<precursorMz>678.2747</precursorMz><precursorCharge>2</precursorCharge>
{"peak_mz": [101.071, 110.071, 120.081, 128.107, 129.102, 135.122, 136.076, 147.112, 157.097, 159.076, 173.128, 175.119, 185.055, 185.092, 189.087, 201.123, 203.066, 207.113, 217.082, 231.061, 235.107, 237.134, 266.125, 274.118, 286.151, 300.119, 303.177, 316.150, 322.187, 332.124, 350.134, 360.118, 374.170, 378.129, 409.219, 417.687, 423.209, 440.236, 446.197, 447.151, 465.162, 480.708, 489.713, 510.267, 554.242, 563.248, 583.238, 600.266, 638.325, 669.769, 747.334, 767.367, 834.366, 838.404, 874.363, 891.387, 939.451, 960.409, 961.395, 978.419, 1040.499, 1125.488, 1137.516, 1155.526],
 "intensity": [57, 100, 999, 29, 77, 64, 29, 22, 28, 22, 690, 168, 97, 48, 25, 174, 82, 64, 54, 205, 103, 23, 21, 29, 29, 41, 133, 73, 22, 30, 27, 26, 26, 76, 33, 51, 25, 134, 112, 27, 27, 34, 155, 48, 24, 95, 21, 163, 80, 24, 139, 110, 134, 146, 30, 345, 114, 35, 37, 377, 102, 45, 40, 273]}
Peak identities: {"y1 +R": 175.119, "y2 +Q": 303.177, "y3 +H": 440.236, "y4 +C[+57.0215]": 600.266, "y5 +F": 747.334, "y5++": 374.170, "y6 +S": 834.366, "y6++": 417.687, "y7 +G": 891.387, "y7++": 446.197, "y8 +S": 978.419, "y8++": 489.713, "y9 +F": 1125.488, "y9++": 563.248, "b2 +DD": 231.061, "b3 +F": 378.129, "b4 +S": 465.162, "y2-NH3": 286.151, "y3-NH3": 423.209, "y4-NH3": 583.238, "y7-NH3": 874.363, "y8-H2O": 960.409, "y8-NH3": 961.395, "y8-H2O++": 480.708, "y9-H2O++": 554.242, "b3-H2O": 360.118, "b4-H2O": 447.151, "a2": 203.066, "a3": 350.134, "int FS-CO": 207.113, "int FS": 235.107, "int HQ": 266.125, "imm. Q": 101.071, "imm. H": 110.071, "imm. F": 120.081}
Leading candidate: DDFSGSFC[+57.0215]HQR
How sure: high, 99%
Alternatives: none
Modified residues: carbamidomethylation on C8
Elemental formula: C56H78N18O20S
Calculated monoisotopic mass: 1354.5360 Da
Mass error: -0.9 ppm
Backbone bonds with an ion: 9 of 10
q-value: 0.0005
Protein match: Chitinase-like protein 3 (Chil3, O35744)
Residues: 365-375
Measured neutral mass: 1354.535 Da
Specificity: one end was not made by the enzyme
Residues the ladder does not order: none

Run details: Organism(s): Mus musculus. Sample details: treatment: pulsed SILAC heavy lysine diet. The protease here was trypsin. Fragmentation type: HCD.